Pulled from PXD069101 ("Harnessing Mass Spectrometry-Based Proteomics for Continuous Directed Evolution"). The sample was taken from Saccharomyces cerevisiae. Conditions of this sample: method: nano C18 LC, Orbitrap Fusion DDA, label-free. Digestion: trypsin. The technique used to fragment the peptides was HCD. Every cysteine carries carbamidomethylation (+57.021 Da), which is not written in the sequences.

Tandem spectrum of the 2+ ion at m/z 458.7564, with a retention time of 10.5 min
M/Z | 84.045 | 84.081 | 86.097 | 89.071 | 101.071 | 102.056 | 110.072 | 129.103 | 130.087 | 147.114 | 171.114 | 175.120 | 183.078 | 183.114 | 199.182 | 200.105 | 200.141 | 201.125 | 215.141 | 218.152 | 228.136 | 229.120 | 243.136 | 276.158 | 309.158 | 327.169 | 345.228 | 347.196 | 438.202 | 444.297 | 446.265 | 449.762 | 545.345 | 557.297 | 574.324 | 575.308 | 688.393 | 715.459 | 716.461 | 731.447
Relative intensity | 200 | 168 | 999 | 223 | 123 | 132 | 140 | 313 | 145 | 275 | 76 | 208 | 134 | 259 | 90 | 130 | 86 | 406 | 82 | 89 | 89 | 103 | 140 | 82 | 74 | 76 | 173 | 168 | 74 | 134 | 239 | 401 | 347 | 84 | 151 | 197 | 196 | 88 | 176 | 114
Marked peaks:
| m/z | ion |
|---|---|
| 147.114 | y1 +K |
| 276.158 | y2 +E |
| 347.196 | y3 +A |
| 446.265 | y4 +V |
| 575.308 | y5 +E |
| 688.393 | y6 +L |
| 229.120 | b2 +EV |
| 129.103 | y1-H2O |
| 130.087 | y1-NH3 |
| 557.297 | y5-H2O |
| 102.056 | a1 |
| 201.125 | a2 |
| 171.114 | int. VA |
| 215.141 | int. LE-CO |
| 243.136 | int. LE |
| 84.045 | immonium E-H2O |
| 84.081 | immonium K-NH3 |
| 86.097 | immonium L/I |
Leading candidate: EVLEVAEK [0.99]
Chemical formula: C40H69N9O15; Calculated mass: 915.4913 Da; Matched intensity: 54%; Bond coverage: 6 of 7; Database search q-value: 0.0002
Probable co-eluting peptide: QGSVTVGLR (2+), giving y1 175.120, y3 345.228, y4 444.297, y5 545.345, y7 731.447